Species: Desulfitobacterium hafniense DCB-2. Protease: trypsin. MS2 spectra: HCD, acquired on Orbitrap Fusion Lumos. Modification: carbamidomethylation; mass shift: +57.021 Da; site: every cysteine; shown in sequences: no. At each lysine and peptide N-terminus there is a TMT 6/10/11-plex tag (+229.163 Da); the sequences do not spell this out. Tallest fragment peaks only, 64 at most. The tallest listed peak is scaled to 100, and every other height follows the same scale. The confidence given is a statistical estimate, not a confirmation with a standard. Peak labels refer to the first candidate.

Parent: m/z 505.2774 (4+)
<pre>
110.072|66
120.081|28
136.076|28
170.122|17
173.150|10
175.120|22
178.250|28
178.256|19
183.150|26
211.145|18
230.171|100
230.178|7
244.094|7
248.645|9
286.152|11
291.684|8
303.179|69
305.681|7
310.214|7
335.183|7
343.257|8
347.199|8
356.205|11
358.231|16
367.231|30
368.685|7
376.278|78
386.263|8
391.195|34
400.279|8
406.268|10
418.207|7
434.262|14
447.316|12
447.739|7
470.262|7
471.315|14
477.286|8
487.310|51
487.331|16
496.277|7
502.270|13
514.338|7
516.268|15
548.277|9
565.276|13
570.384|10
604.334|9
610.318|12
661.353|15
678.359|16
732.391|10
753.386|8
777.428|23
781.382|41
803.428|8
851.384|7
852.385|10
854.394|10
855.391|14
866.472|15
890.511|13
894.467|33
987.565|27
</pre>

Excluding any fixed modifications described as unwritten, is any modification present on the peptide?
No modifications to list.

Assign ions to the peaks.
y1+ +R = 175.120, y2+ +Q = 303.179, y3+ +D = 418.207, y4+ +F = 565.276, y5+ +L = 678.359, y6+ +V = 777.428, y7+ +L = 890.511, y8+ +P = 987.565, y12+++ = 470.262, b1+ +H = 367.231, b4+ +AGD = 610.318, b6+ +GN = 781.382, b6++ = 391.195, b7+ +L = 894.467, b7++ = 447.739, b8++ +H = 516.268, y2-NH3+ = 286.152, a6+ = 753.386, a7+ = 866.472, internal PL-CO = 183.150, internal PL = 211.145, internal DQ = 244.094, internal PLV = 310.214, immonium H = 110.072, immonium F = 120.081, whole tag = 230.171

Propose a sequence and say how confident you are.
HAGDGNLHPLVLFDQR
Reliability: confident
Other candidates: -

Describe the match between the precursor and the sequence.
Theoretical m/z = 505.2747, thus error = +5.4 ppm.

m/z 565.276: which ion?
At m/z 565.276: y4+, corresponding to the last 4 residues (FDQR), charge 1+.